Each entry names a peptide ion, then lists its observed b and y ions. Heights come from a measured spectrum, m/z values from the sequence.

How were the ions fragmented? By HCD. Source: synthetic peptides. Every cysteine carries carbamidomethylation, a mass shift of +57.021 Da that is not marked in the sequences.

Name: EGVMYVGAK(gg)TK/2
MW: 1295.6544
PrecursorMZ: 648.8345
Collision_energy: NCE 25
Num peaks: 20
147.113 3 y1
187.071 16 b2
248.160 5 y2
286.140 38 b3
417.180 10 b4
440.748 3 y7(2+)
490.298 9 y3
506.268 10 y8(2+)
555.802 4 y9(2+)
561.336 10 y4
580.244 14 b5
584.313 2 y10(2+)
618.357 100 y5
679.312 9 b6
717.425 75 y6
736.333 1 b7
880.489 65 y7
1011.529 43 y8
1049.508 2 b9
1110.598 1 y9

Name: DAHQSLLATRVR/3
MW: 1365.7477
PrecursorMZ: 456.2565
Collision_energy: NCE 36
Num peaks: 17
175.119 48 y1
187.071 3 b2
274.187 9 y2
301.690 4 y5(2+)
324.130 24 b3
358.232 11 y6(2+)
414.774 11 y7(2+)
452.189 4 b4
458.290 79 y8(2+)
522.320 100 y9(2+)
531.336 8 y4
539.221 4 b5
590.849 13 y10(2+)
602.373 16 y5
715.457 15 y6
828.541 6 y7
915.573 9 y8

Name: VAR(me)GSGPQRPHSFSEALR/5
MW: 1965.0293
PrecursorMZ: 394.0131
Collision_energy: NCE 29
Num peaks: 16
175.119 56 y1
288.203 41 y2
359.240 79 y3
386.548 14 b11(3+)
415.558 15 b12(3+)
443.234 20 y11(3+)
462.262 7 b9(2+)
488.283 43 y4
493.592 6 b14(3+)
510.789 5 b10(2+)
542.305 25 b6
575.315 100 y5
579.318 38 b11(2+)
622.834 16 b12(2+)
722.383 20 y6
809.415 7 y7

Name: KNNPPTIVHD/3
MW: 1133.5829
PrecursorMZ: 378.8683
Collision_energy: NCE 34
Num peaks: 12
134.045 11 y1
242.132 1 y4(2+)
243.145 5 b2
271.104 100 y2
357.188 53 b3
370.172 29 y3
389.708 4 y7(2+)
454.241 20 b4
483.256 11 y4
584.304 13 y5
652.341 2 b6
681.357 8 y6